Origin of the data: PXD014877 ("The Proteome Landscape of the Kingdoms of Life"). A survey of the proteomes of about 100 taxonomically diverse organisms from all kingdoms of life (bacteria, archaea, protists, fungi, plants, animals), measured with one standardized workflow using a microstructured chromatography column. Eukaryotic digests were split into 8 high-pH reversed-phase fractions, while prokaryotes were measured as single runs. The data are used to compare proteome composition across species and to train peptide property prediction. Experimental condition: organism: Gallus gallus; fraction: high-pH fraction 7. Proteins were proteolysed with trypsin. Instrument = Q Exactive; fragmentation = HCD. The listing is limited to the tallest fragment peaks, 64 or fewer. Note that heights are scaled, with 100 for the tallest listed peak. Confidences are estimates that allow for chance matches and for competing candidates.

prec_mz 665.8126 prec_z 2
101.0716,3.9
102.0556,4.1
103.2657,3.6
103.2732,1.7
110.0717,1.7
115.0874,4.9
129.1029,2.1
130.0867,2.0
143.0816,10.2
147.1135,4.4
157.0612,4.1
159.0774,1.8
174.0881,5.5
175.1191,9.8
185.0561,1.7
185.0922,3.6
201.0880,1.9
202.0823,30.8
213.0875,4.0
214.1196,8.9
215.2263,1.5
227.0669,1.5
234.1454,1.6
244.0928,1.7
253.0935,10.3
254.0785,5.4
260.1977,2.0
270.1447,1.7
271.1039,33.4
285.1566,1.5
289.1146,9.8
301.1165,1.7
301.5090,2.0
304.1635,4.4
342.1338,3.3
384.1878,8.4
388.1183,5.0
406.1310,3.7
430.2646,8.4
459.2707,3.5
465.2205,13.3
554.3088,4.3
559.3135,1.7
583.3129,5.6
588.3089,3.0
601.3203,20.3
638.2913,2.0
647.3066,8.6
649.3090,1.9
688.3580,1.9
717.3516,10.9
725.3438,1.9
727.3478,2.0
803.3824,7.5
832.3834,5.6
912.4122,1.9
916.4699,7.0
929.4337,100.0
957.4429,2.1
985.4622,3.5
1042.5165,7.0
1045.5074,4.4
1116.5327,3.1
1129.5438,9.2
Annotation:
- 175.1191: y1
- 459.2707: y4
- 588.3089: y5
- 717.3516: y6
- 832.3834: y7
- 929.4337: y8
- 465.2205: y8^2
- 1042.5165: y9
- 1129.5438: y10
- 202.0823: b2
- 289.1146: b3
- 912.4122: y8-17
- 185.0561: b2-17
- 271.1039: b3-18
- 384.1878: b4-18
- 174.0881: a2
- 185.0922: internal-PD-28
- 213.0875: internal-PD
- 214.1196: internal-NV
- 244.0928: internal-EN
- 285.1566: internal-NVA
- 102.0556: imm(E)
Best candidate: NSSLPDEENVAR (confidence 99%)
Formula: C53H87N17O23; Calculated monoisotopic mass: 1329.6161 Da; Precursor mass error: -4.1 ppm; Cleavages seen: 8 of 11; From protein: Ecotropic viral integration site 5 (EVI5, A0A8V0ZMR8); Stretches of unproven order: N1-S2, N9-A11